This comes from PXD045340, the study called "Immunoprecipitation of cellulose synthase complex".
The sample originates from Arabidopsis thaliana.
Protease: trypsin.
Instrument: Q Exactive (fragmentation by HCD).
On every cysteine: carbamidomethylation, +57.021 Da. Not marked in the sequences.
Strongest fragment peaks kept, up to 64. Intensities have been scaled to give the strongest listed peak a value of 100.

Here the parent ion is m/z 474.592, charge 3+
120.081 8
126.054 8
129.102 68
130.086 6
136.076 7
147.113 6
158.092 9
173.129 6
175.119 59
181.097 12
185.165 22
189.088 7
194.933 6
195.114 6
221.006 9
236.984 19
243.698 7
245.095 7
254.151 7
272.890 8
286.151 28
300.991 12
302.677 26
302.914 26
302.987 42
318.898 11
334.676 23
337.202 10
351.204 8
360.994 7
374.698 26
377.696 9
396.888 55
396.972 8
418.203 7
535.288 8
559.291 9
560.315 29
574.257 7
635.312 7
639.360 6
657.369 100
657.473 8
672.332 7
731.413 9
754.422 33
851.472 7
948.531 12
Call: M(ox)PTKPPPPSQAVR (confident, 99%)
Modifications: oxidation on M1
Chemical formula: C62H104N18O18S
Intensity explained: 39%
Bonds covered: 7 of 12
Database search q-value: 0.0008
Precursor neutral mass: 1420.754 Da
Residues whose order the peaks leave open: M1-P2, T3-K4, S9-V12
Fragment ions:
120.081 8 ?
126.054 8 ?
129.102 68 ?
130.086 6 ?
136.076 7 ?
147.113 6 ?
158.092 9 y(1)-NH3
173.129 6 ?
175.119 59 y(1)
181.097 12 b(2)-CH4SO
185.165 22 ?
189.088 7 ?
194.933 6 ?
195.114 6 ?
221.006 9 ?
236.984 19 ?
243.698 7 ?
245.095 7 b(2)
254.151 7 ?
272.890 8 ?
286.151 28 b(5) 2+
300.991 12 ?
302.677 26 ?
302.914 26 ?
302.987 42 ?
318.898 11 ?
334.676 23 b(6) 2+
337.202 10 ?
351.204 8 ?
360.994 7 ?
374.698 26 ?
377.696 9 ?
396.888 55 ?
396.972 8 ?
418.203 7 ?
535.288 8 ?
559.291 9 ?
560.315 29 y(5)
574.257 7 ?
635.312 7 ?
639.360 6 y(6)-H2O
657.369 100 y(6)
657.473 8 ?
672.332 7 ?
731.413 9 ?
754.422 33 y(7)
851.472 7 y(8)
948.531 12 y(9)